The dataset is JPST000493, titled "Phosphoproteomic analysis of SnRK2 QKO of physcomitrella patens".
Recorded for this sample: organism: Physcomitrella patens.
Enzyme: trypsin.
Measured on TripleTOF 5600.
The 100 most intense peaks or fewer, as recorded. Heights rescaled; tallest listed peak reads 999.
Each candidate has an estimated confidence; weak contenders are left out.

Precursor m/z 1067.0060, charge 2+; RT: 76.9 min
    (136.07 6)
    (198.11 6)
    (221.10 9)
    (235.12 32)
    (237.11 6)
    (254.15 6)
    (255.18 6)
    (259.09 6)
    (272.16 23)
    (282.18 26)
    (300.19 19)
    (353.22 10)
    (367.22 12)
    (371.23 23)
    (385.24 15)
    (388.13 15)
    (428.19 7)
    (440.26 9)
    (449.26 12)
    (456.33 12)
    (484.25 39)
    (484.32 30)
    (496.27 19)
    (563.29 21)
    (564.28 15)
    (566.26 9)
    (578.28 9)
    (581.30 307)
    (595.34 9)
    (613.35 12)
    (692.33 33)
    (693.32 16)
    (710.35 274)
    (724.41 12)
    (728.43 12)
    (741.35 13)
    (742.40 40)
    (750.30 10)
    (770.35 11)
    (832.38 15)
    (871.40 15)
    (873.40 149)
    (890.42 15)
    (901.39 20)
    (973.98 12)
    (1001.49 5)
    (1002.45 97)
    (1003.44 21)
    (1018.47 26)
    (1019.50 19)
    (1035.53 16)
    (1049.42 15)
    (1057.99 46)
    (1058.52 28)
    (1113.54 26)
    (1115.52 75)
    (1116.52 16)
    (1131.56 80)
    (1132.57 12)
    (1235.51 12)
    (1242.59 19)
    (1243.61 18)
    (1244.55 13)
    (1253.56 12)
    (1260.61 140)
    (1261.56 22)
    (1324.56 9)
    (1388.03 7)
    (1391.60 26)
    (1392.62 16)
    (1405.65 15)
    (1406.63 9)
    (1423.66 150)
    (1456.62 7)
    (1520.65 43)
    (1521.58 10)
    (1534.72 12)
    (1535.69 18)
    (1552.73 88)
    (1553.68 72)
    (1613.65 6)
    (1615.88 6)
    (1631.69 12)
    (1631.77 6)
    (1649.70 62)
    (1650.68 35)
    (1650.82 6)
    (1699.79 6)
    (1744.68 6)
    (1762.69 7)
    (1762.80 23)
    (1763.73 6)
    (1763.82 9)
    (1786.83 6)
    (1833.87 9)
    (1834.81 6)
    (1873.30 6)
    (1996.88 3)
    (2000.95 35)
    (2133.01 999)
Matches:
1. VSIALEEM[Oxidation]ELEYEPHTIN (secure)
Modified residues: oxidation on M8
Chemical formula: C93H145N21O34S
Mass error: -0.4 ppm
Matched intensity: 81%
Precursor neutral mass: 2131.997 Da
Specificity: one end was not made by the enzyme
Annotated peaks: 235.12 (int(PH)); 254.15 (int(SIA-H2O)); 259.09 (int(EE)); 272.16 (int(SIA)); 282.18 (b3-H2O); 300.19 (b3); 353.22 (b4-H2O); 371.23 (b4); 385.24 (int(SIAL)); 484.25 (y4); 484.32 (b5); 563.29 (y5-H2O); 564.28 (y5-NH3); 581.30 (y5); 595.34 (b6-H2O); 613.35 (b6); 692.33 (y6-H2O); 693.32 (y6-NH3); 710.35 (y6); 742.40 (b7); 873.40 (y7); 1002.45 (y8); 1018.47 (b9); 1057.99 (parent-H2O^2); 1113.54 (b10-H2O); 1115.52 (y9); 1131.56 (b10); 1132.57 (b10 iso1); 1242.59 (b11-H2O); 1244.55 (y10); 1260.61 (b11); 1391.60 (y11); 1405.65 (b12-H2O); 1423.66 (b12); 1520.65 (y12); 1534.72 (b13-H2O); 1552.73 (b13); 1631.69 (y13-H2O); 1631.77 (b14-H2O); 1649.70 (y13); 1762.80 (y14); 1786.83 (b15); 2000.95 (b17); 2133.01 (parent)